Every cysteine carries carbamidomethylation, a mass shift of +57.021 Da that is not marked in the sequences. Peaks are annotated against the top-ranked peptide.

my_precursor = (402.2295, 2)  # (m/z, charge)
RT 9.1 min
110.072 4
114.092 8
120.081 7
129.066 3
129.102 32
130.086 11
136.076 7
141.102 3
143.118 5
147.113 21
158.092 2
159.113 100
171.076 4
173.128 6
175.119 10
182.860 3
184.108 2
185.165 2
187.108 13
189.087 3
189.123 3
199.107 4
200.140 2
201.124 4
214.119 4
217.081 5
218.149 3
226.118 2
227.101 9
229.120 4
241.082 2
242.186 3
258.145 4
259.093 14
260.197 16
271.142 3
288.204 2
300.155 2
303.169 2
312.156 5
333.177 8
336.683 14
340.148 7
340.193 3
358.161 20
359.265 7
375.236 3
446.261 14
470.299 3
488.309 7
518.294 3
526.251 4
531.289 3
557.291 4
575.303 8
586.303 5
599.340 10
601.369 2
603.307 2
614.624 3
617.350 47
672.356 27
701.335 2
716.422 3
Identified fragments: 147.113 (y1), 260.197 (y2), 359.265 (y3), 488.309 (y4), 617.350 (y5), 716.422 (y6), 187.108 (b2), 129.102 (y1-H2O), 130.086 (y1-NH3), 242.186 (y2-H2O), 470.299 (y4-H2O), 599.340 (y5-H2O), 526.251 (b5-H2O), 159.113 (a2), 201.124 (internal VE-CO), 229.120 (internal VE), 241.082 (internal EE-H2O), 259.093 (internal EE), 340.148 (internal VEE-H2O), 358.161 (internal VEE)
Call: SVEEVLK
Certainty: 75%
Other possibilities: SVEEVIK, 25%
The sequence fits with Ile and with Leu.

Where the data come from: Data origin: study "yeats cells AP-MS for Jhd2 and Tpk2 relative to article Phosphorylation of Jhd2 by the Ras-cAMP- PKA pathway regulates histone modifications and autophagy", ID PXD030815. The sample was prepared from Saccharomyces cerevisiae. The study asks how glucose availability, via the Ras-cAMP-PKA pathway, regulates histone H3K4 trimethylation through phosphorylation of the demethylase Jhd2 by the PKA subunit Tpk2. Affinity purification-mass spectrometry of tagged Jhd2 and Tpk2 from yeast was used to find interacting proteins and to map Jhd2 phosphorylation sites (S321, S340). The sample: material: affinity-purified protein complexes from cell lysate; medium: YPD rich medium; time: grown to OD600 1.0; extract: anti-FLAG or IgG bead affinity purification, on-bead trypsin digest. Protease used: trypsin. Spectra were recorded on Q Exactive HF using HCD fragmentation.